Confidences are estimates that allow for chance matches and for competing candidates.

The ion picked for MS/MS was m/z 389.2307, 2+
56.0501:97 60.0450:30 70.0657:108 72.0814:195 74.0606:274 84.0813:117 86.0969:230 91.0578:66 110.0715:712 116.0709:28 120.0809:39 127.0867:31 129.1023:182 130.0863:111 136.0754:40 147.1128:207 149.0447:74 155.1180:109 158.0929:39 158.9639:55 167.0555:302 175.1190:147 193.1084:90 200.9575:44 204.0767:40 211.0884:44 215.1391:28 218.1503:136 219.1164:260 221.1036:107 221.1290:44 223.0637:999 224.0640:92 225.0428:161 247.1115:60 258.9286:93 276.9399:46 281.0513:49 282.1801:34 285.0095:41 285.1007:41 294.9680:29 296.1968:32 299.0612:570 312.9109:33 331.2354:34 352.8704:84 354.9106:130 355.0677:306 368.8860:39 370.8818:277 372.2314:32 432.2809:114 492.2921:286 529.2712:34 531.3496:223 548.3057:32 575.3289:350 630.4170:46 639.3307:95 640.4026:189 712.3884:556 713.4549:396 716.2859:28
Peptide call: M[+15.9949]VVTLAK
Match probability: 99%
Modified residues: oxidation on M1; Molecular formula: C34H64N8O10S; Explained intensity: 23%; Protein match: ABC efflux transporter, ATP-binding protein, Drug Exporter-1 (DrugE1) Family (NVIE_019700, A0A060HRS3); Protein positions: 84-90; Protein's organism: Nitrososphaera viennensis; Stretches of unproven order: none
Peak identities: 147.1128 y(1); 218.1503 y(2); 331.2354 y(3); 432.2809 y(4); 531.3496 y(5); 630.4170 y(6); 247.1115 b(2); 129.1023 y(1)-H2O; 130.0863 y(1)-NH3; 282.1801 b(3)-CH4SO; 219.1164 a(2); 72.0814 imm(V); 74.0606 imm(T); 84.0813 imm(K-NH3); 86.0969 imm(L/I)

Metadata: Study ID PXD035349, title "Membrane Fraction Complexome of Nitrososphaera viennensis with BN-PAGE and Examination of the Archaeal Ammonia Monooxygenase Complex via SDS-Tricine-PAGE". Taxonomy: Nitrososphaera viennensis EN76. Sample details: strain: EN76; material: membrane fraction; medium: freshwater medium with ammonium chloride and pyruvate; setting: continuous bioreactor culture; extract: n-dodecyl-beta-D-maltoside solubilised membrane proteins, gel bands. Proteins were proteolysed with trypsin. Analysis was carried out on Q Exactive HF. Multiply charged fragments may be listed at their singly charged m/z, since the data were charge-deconvoluted.